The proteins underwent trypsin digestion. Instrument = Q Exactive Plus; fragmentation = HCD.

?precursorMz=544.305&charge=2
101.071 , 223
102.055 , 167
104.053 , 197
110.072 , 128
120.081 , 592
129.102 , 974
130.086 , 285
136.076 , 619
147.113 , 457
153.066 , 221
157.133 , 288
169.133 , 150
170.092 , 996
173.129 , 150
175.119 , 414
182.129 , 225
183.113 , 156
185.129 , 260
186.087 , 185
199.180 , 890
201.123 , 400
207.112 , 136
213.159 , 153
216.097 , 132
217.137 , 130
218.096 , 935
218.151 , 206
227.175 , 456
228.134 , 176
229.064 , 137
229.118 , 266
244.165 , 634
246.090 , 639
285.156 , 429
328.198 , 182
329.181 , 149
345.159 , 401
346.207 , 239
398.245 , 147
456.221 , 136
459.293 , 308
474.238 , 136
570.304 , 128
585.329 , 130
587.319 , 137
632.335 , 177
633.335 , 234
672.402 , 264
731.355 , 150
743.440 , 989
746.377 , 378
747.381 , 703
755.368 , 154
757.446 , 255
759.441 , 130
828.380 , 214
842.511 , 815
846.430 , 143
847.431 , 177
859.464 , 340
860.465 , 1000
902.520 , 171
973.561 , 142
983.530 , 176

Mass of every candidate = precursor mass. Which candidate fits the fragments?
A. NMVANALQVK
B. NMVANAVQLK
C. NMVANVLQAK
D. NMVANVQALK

Answer: C
Matched b and y ion counts: 7 for A, 7 for B, 10 for C and 8 for D.

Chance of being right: 0.90
Peak identities: y(1) at 147.11, y(2) at 218.15, y(3) at 346.21, y(4) at 459.29, y(6) at 672.40, y(7) at 743.44, y(8) at 842.51, y(9) at 973.56, b(2) at 246.09, b(3) at 345.16, y(1)-H2O at 129.10, y(1)-NH3 at 130.09, y(2)-NH3 at 201.12, y(3)-NH3 at 329.18, y(6)-NH3(2+) at 328.20, b(2)-NH3 at 229.06, a(2) at 218.10, internal-VAN at 285.16, immonium Q at 101.07, immonium M at 104.05